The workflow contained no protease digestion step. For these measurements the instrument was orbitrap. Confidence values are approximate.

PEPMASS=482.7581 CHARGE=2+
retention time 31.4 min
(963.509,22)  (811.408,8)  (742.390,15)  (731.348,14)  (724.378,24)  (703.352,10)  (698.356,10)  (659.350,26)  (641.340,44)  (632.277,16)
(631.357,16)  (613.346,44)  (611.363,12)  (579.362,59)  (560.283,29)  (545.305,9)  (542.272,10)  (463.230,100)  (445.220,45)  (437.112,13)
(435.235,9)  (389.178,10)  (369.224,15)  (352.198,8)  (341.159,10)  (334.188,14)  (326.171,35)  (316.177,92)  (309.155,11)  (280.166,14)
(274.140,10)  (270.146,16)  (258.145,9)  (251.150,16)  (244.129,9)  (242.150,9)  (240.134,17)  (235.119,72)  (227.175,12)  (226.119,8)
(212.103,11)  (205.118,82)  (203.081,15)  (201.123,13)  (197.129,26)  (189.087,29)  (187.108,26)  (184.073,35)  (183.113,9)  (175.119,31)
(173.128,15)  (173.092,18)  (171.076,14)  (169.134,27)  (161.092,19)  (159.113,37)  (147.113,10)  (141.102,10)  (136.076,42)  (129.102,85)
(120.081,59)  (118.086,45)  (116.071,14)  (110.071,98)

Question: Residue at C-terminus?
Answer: Valine (V)

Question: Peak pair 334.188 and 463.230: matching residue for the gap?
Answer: The peaks are 129.042 apart, matching glutamate (E) with residue mass 129.043.

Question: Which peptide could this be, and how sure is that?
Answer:
1. HPVEPVTSV - secure, 99%

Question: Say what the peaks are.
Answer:
ion	m/z
b4	463.230
Imm-H	110.071
b3-H2O	316.177
y2	205.118
b2	235.119
b4-H2O	445.220
y1	118.086
b6-H2O	641.340
internal PVE	326.171
b5	560.283
internal TS	189.087
internal PV-CO	169.134
internal PV	197.129
b6	659.350
y2-H2O	187.108
internal TS-CO	161.092
a6	631.357
b7-H2O	742.390
internal VT-CO	173.128
b3	334.188
internal TS-H2O	171.076
internal VT	201.123
b5-H2O	542.272
a4	435.235
internal VT-H2O	183.113

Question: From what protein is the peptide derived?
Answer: Protein transport protein Sec24B (SEC24B, O95487), residues 335 to 343.

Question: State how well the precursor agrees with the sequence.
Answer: Error in ppm: -0.9 (calculated m/z 482.7585).

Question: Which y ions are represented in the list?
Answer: y1 and y2.

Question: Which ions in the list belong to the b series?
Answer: b2, b3, b4, b5 and b6.